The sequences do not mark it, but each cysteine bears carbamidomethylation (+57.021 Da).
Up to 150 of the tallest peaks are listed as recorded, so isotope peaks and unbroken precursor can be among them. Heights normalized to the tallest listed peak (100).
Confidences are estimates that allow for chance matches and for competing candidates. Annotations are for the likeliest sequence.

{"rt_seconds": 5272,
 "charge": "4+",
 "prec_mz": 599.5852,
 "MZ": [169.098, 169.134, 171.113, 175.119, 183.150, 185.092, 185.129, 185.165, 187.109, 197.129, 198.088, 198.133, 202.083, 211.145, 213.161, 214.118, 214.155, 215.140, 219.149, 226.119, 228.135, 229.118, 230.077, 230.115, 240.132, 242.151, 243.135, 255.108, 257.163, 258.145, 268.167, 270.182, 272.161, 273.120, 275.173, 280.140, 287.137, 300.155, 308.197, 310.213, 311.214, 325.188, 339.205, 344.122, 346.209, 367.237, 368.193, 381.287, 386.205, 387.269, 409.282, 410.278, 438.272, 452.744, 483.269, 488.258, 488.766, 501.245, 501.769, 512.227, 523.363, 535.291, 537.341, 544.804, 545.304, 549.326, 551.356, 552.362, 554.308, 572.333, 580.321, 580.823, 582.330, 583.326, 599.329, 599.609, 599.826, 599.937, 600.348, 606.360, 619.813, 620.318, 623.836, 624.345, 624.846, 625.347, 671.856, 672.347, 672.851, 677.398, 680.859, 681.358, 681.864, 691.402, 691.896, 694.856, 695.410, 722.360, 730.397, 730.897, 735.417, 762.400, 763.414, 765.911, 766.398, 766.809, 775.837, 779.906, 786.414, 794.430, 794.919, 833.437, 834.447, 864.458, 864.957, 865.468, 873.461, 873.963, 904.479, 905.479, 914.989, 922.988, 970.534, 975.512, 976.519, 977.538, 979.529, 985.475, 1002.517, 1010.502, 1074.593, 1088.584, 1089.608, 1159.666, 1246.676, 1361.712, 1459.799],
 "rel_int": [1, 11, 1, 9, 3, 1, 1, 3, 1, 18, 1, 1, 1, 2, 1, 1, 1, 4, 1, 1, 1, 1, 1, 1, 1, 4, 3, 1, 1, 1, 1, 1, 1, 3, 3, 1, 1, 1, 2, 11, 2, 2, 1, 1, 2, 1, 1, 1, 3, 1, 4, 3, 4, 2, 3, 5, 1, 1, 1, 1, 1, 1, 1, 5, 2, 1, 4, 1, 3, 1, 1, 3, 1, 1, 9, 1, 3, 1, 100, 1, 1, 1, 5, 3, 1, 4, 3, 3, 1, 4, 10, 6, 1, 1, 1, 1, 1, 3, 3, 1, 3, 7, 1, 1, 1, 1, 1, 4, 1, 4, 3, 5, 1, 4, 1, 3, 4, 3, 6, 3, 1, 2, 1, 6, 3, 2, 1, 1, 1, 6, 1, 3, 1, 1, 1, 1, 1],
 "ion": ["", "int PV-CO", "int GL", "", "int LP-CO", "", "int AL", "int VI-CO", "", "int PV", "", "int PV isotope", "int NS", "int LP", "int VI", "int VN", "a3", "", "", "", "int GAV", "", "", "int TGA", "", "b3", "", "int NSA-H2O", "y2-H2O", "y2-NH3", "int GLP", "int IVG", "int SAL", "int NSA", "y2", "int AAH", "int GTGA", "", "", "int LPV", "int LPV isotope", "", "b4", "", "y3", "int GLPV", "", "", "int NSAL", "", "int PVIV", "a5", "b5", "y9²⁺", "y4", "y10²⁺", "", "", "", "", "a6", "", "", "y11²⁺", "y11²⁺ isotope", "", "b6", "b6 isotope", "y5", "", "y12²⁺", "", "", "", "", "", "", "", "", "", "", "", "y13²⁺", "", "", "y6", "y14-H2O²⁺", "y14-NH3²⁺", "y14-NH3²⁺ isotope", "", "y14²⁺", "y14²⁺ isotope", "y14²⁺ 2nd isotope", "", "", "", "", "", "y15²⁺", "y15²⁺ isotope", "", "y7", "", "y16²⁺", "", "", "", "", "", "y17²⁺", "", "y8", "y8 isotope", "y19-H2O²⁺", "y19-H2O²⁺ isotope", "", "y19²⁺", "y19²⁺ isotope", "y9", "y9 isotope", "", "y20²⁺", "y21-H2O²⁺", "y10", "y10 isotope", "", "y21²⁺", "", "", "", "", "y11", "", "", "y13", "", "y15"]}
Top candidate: AGLPVIVGTGAVNSALAAAHAAHAQK
How sure: 99%
Elemental formula: C105H175N33O31
Monoisotopic mass: 2394.3132 Da
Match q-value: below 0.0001
Protein: Dihydrodipicolinate synthase (Pden_4867, A1BBN3)
Protein positions: 70-95
Stretches of unproven order: A1-L3, G8-T9, Q25-K26
Probably mixed in: DNNAPPLPIEYGQVIR (3+, m/z 599.32): y1 175.12, b2 230.08, b3 344.12, y6 735.42, y8 977.54, y9 1074.59

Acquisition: Sample from Paracoccus denitrificans PD1222. The sample: strain: PD1222; material: cells; time: mid-exponential phase; extract: SDS lysate, tryptic peptides (SP3). The protease used was trypsin. Mass spectrometer: Q Exactive.